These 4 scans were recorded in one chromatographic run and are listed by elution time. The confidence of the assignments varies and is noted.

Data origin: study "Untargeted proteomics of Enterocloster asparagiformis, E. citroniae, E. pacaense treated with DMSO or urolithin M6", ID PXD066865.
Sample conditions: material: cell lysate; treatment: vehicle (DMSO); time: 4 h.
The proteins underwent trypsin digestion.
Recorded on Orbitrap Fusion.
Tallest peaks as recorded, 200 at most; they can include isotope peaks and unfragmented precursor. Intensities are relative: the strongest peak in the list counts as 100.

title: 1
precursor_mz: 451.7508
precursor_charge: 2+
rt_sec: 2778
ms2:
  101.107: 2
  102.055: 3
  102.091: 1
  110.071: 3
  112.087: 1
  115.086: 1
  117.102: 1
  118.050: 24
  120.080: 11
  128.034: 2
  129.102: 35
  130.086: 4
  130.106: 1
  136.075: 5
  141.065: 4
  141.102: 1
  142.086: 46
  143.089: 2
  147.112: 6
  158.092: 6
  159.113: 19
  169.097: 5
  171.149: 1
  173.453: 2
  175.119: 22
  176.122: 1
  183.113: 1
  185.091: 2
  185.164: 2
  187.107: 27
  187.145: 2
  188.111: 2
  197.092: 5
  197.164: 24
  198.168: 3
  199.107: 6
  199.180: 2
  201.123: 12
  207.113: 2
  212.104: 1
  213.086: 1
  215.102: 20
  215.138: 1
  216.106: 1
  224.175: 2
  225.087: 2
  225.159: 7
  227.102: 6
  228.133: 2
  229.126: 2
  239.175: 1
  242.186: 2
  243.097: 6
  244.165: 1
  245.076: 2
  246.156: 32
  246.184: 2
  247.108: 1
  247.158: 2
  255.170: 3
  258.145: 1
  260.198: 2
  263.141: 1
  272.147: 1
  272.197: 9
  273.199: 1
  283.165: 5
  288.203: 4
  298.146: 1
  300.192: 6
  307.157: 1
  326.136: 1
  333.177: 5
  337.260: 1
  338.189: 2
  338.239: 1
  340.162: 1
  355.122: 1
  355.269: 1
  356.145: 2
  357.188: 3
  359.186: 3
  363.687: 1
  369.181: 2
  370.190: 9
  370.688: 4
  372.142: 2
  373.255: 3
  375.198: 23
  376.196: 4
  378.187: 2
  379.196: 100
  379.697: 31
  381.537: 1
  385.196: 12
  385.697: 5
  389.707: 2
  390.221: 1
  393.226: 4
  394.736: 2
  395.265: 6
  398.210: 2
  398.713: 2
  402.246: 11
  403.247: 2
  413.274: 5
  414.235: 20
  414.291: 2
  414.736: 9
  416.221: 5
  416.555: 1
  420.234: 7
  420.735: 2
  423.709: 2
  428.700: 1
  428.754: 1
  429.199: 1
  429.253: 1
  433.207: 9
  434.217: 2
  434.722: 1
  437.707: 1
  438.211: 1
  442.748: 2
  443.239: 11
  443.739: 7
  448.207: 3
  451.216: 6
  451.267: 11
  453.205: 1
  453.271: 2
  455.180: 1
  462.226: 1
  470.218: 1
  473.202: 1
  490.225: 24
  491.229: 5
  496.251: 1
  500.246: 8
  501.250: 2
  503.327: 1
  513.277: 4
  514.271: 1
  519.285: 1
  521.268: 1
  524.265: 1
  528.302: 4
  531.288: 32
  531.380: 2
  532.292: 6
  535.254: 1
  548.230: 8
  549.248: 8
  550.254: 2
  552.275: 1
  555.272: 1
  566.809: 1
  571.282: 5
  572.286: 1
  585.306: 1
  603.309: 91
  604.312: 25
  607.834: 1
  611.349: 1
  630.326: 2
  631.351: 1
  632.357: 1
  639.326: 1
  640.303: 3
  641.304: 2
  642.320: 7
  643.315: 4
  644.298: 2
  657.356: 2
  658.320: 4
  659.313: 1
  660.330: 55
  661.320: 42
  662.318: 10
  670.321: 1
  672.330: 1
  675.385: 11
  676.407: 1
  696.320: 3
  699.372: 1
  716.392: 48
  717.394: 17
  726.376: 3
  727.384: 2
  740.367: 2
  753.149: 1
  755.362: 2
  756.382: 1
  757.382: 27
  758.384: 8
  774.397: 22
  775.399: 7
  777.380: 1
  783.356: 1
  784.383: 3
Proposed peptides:
1. K(cm)LLDEAR (confidence 0.70)
2. none of these (confidence 0.30)
Assignments: 175.119 = y_1 | 246.156 = y_2 | 375.198 = y_3 | 490.225 = y_4 | 603.309 = y_5 | 716.392 = y_6 | 300.192 = b_2 | 413.274 = b_3 | 528.302 = b_4 | 158.092 = y_1-NH3 | 357.188 = y_3-H2O | 473.202 = y_4-NH3 | 699.372 = y_6-NH3 | 283.165 = b_2-NH3 | 395.265 = b_3-H2O | 159.113 = a_1 | 272.197 = a_2 | 442.748 = precursor-H2O 2+ | 443.239 = precursor-NH3 2+ | 429.199 = int(LDEA) | 102.055 = E immonium | 112.087 = R-NH3 immonium | 176.122 = y_1 isotope | 247.158 = y_2 isotope | 273.199 = a_2 isotope | 443.739 = precursor-NH3 2+ isotope | 491.229 = y_4 isotope | 604.312 = y_5 isotope | 717.394 = y_6 isotope

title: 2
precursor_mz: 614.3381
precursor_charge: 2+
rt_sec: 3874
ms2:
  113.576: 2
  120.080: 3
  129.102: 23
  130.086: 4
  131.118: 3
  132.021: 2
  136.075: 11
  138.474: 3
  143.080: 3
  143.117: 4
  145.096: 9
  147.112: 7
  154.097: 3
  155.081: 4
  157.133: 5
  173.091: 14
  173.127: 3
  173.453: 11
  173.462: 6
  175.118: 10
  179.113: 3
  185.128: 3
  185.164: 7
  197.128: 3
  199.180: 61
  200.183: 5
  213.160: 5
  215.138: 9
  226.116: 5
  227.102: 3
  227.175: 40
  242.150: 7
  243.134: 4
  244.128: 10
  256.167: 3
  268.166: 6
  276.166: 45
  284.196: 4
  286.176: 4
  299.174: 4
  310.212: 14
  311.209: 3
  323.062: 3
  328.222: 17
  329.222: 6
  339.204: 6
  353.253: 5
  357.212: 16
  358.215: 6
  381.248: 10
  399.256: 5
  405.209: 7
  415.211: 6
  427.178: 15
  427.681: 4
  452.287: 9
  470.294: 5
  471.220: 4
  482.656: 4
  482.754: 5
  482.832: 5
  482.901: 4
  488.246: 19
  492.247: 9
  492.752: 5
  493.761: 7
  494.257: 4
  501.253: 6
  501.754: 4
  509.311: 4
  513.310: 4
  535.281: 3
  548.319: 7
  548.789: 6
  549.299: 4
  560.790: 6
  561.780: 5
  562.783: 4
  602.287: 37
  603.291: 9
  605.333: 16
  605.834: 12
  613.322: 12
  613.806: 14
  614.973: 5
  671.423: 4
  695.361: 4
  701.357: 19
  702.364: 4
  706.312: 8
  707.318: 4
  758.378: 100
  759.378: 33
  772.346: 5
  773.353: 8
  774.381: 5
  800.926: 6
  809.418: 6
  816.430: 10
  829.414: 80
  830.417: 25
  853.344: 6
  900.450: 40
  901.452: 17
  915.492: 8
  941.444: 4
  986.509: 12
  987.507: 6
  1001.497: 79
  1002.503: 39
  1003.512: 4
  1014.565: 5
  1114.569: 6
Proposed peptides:
1. ILTAAGVNPDTR (confidence 0.75)
2. none of these (confidence 0.25)
Assignments: 175.118 = y_1 | 276.166 = y_2 | 488.246 = y_4 | 602.287 = y_5 | 701.357 = y_6 | 758.378 = y_7 | 829.414 = y_8 | 415.211 = y_8 2+ | 900.450 = y_9 | 1001.497 = y_10 | 501.253 = y_10 2+ | 227.175 = b_2 | 328.222 = b_3 | 399.256 = b_4 | 470.294 = b_5 | 471.220 = y_4-NH3 | 492.247 = y_10-H2O 2+ | 548.789 = y_11-H2O 2+ | 310.212 = b_3-H2O | 381.248 = b_4-H2O | 452.287 = b_5-H2O | 509.311 = b_6-H2O | 199.180 = a_2 | 605.333 = precursor-H2O 2+ | 143.080 = int(AA) | 145.096 = int(TA-CO) | 155.081 = int(TA-H2O) | 173.091 = int(TA) | 197.128 = int(LT-H2O) | 215.138 = int(LT) | 226.116 = int(TAA-H2O) | 244.128 = int(TAA) | 268.166 = int(LTA-H2O) | 286.176 = int(LTA) | 357.212 = int(LTAA) | 200.183 = a_2 isotope | 358.215 = int(LTAA) isotope | 492.752 = y_10-H2O 2+ isotope | 501.754 = y_10 2+ isotope | 603.291 = y_5 isotope | 605.834 = precursor-H2O 2+ isotope | 702.364 = y_6 isotope | 759.378 = y_7 isotope | 830.417 = y_8 isotope | 901.452 = y_9 isotope | 1002.503 = y_10 isotope | 1003.512 = y_10 2nd isotope

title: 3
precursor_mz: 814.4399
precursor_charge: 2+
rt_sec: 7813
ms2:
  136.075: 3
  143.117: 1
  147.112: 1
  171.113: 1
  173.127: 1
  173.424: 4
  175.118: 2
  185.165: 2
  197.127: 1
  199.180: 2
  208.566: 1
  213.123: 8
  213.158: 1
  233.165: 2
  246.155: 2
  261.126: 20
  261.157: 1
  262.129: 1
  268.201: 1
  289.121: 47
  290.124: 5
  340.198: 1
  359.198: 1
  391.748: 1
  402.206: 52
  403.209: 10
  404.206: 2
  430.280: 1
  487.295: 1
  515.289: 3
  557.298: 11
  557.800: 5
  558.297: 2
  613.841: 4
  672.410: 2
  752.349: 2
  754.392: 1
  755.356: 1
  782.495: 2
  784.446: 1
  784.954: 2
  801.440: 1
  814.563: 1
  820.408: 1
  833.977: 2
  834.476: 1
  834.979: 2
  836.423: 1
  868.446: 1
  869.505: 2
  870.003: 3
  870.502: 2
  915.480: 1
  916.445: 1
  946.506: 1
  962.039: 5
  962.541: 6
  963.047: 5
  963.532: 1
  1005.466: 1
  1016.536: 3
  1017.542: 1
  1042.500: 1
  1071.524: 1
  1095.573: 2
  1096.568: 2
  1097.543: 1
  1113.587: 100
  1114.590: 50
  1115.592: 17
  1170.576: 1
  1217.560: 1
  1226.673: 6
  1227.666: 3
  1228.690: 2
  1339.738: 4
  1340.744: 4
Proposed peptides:
1. (ac)-VM(ox)LIPTNEELAIAR (confidence 0.85)
2. none of these (confidence 0.15)
Modified residues: acetylation on the N-terminus and oxidation on M2
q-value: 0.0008
Assignments: 175.118 = y_1 | 246.155 = y_2 | 430.280 = y_4 | 672.410 = y_6 | 801.440 = y_7 | 915.480 = y_8 | 1016.536 = y_9 | 1113.587 = y_10 | 557.298 = y_10 2+ | 1226.673 = y_11 | 613.841 = y_11 2+ | 1339.738 = y_12 | 289.121 = b_2 | 402.206 = b_3 | 515.289 = b_4 | 1095.573 = y_10-H2O | 1096.568 = y_10-NH3 | 261.126 = a_2 | 487.295 = a_4 | 262.129 = a_2 isotope | 290.124 = b_2 isotope | 403.209 = b_3 isotope | 557.800 = y_10 2+ isotope | 558.297 = y_10 2+ 2nd isotope | 1017.542 = y_9 isotope | 1114.590 = y_10 isotope | 1115.592 = y_10 2nd isotope | 1227.666 = y_11 isotope | 1340.744 = y_12 isotope

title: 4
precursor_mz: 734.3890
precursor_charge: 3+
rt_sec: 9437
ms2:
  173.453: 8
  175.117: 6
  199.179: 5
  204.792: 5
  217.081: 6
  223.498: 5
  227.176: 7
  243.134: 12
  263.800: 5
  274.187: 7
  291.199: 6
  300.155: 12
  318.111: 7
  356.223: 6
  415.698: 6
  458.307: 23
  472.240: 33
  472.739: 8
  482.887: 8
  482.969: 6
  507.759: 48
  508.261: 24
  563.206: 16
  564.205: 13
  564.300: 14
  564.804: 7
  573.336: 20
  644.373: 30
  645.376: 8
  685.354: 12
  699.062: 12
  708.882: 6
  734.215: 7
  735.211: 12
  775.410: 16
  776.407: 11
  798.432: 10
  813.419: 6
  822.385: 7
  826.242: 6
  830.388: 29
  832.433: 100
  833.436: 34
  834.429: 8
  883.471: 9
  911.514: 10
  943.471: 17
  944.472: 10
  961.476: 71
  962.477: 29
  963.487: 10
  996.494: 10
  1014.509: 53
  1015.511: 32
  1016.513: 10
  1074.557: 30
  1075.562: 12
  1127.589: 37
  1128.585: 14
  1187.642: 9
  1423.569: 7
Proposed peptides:
1. SALK(cm)EDQLAILEGMADAIVR (confidence 0.45)
2. none of these (confidence 0.55)
Assignments: 175.117 = y_1 | 274.187 = y_2 | 458.307 = y_4 | 573.336 = y_5 | 644.373 = y_6 | 775.410 = y_7 | 832.433 = y_8 | 961.476 = y_9 | 1074.557 = y_10 | 1187.642 = y_11 | 830.388 = b_7 | 415.698 = b_7 2+ | 943.471 = b_8 | 472.240 = b_8 2+ | 1014.509 = b_9 | 507.759 = b_9 2+ | 1127.589 = b_10 | 564.300 = b_10 2+ | 996.494 = b_9-H2O | 199.179 = int(IL-CO) | 227.176 = int(IL) | 243.134 = int(LE) | 300.155 = int(LEG) | 318.111 = int(EGM) | 472.739 = b_8 2+ isotope | 508.261 = b_9 2+ isotope | 564.804 = b_10 2+ isotope | 645.376 = y_6 isotope | 776.407 = y_7 isotope | 833.436 = y_8 isotope | 944.472 = b_8 isotope | 962.477 = y_9 isotope | 963.487 = y_9 2nd isotope | 1015.511 = b_9 isotope | 1016.513 = b_9 2nd isotope | 1075.562 = y_10 isotope | 1128.585 = b_10 isotope